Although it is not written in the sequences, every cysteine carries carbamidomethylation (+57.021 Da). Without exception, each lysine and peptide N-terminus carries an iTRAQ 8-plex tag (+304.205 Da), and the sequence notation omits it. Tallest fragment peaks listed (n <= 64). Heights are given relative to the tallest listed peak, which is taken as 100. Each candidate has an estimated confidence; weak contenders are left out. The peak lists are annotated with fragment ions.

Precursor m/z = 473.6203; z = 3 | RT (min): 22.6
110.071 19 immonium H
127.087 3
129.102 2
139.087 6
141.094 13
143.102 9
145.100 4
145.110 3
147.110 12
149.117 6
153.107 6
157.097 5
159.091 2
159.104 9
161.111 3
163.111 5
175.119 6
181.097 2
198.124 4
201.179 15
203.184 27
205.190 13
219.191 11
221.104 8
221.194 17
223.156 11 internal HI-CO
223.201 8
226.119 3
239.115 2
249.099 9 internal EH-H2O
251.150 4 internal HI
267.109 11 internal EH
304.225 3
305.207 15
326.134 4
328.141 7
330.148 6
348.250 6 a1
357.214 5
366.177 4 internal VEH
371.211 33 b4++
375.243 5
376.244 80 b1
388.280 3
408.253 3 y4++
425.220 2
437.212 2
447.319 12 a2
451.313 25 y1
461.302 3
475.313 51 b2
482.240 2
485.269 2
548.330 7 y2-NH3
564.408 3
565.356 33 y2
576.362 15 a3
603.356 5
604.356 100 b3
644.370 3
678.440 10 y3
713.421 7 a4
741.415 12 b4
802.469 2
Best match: AVEHINK
Assignment confidence: 99%
Alternatives: none
Molecular formula: C49[13C]14H107N17[15N]2O17; Precursor error: -7.9 ppm; Bond coverage: 6 of 6; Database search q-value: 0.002; Measured neutral mass: 1417.839 Da; Order not shown by the fragments: none

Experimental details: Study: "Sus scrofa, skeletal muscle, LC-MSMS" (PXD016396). Sample: Sus scrofa domesticus. Recorded for this sample: run type: fraction series; strain: Duroc x Landrace x Large White crossbred; material: longissimus dorsi skeletal muscle; multiplexed diets: control (1.31% lysine), lysine deficiency (0.83% lysine), lysine rescue, pooled reference; fraction: 10. Digestion enzyme: trypsin. Acquired on Orbitrap Fusion with HCD.